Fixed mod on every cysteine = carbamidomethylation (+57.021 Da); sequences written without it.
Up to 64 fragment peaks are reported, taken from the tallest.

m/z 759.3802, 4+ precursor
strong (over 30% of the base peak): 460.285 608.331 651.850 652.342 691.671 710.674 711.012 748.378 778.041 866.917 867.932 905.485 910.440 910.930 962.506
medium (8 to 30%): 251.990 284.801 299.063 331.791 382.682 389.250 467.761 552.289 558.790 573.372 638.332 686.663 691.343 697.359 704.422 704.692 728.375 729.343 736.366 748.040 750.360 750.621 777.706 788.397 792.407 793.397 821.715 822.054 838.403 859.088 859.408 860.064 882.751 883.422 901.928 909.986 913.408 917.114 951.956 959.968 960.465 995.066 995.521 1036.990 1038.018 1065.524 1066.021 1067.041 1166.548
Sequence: GDNVGHVIIGPGVSGM(ox)GTTHWNQMLATLR (medium); alternatively GDNVGHVIIGPGVSGMGTTHWNQM(ox)LATLR (very low)
These differ only in where the modification sits.
From protein: Synaptotagmin-12 (Syt12, Q920N7); Species: Mus musculus
Fragment annotation for the first candidate:
y3+: 389.250
y4+: 460.285
b12++: 558.790
y5+: 573.372
b13++: 608.331
b14++: 651.850
y19+++: 691.671
y6+: 704.422
y20+++: 710.674
y20+++ isotope: 711.012
y12++: 736.366
y21+++: 748.378
b23+++: 777.706
b23+++ isotope: 778.041
b8+: 792.407
y14++: 838.403
b25+++: 859.088
y15++: 866.917
b26+++: 882.751
b19++: 883.422
y16-NH3++: 901.928
b9+: 905.485
y16++: 910.440
b20++: 951.956
y17++: 959.968
y17++ isotope: 960.465
b10+: 962.506
y19++: 1036.990
y20++: 1065.524
y20++ isotope: 1066.021

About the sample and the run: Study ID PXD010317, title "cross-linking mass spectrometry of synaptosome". Sample origin: Mus musculus. Recorded for this sample: run type: fraction series; strain: C57BL/6; material: cerebellum; extract: synaptosome fraction; treatment: DSSO cross-linking; fraction: SCX fraction 17. Proteins were digested with trypsin. How were the spectra acquired? On LTQ Orbitrap Elite, using CID.